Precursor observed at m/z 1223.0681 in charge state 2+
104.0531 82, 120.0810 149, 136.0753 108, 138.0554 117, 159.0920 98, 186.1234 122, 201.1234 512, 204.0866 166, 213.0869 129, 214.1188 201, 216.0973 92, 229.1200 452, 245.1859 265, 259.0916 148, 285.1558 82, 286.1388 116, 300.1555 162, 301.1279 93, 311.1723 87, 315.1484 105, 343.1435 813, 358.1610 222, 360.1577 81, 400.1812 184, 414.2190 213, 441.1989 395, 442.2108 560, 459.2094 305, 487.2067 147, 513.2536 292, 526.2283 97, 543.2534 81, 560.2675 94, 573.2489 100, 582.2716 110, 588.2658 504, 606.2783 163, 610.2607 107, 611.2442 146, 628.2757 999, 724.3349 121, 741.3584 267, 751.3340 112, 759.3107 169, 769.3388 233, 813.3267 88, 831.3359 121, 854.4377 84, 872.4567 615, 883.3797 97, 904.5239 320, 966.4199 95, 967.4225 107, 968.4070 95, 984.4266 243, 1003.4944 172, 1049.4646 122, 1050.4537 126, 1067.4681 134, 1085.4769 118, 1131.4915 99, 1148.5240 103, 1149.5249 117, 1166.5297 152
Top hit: DIETFYNTTVEEMPMNVADLI (confidence 99%)
Modifications: none | Elemental formula: C107H165N23O38S2 | Calculated mass: 2444.1127 Da | Precursor error: +3.6 ppm | Share of listed intensity explained: 69% | Bonds covered: 11 of 20 | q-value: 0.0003 | Organism: Homo sapiens | Order taken from the database: D1-I2, V10-E12, P14-D19
Assignments:
104.0531 → imm M
120.0810 → imm F
136.0753 → imm Y
186.1234 → int. NV-CO
201.1234 → a2
214.1188 → int. NV
216.0973 → int. NT
229.1200 → b2
245.1859 → y2
259.0916 → int. EE
285.1558 → int. NVA
286.1388 → int. VAD
300.1555 → int. ADL
343.1435 → int. PMN
358.1610 → b3
400.1812 → int. NVAD
441.1989 → b4-H2O
442.2108 → int. PMNV
459.2094 → b4
526.2283 → int. TFYN
588.2658 → b5-H2O
606.2783 → b5
628.2757 → int. PMNVAD
751.3340 → b6-H2O
769.3388 → b6
854.4377 → y8-H2O
872.4567 → y8
883.3797 → b7
966.4199 → b8-H2O
967.4225 → b8-H2O isotope
984.4266 → b8
1003.4944 → y9
1067.4681 → b9-H2O
1085.4769 → b9
1166.5297 → b10-H2O

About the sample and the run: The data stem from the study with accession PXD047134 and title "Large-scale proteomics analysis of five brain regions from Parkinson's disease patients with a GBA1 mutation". Species: Homo sapiens. Proteins were digested with trypsin. Measured on Q Exactive HF (HCD).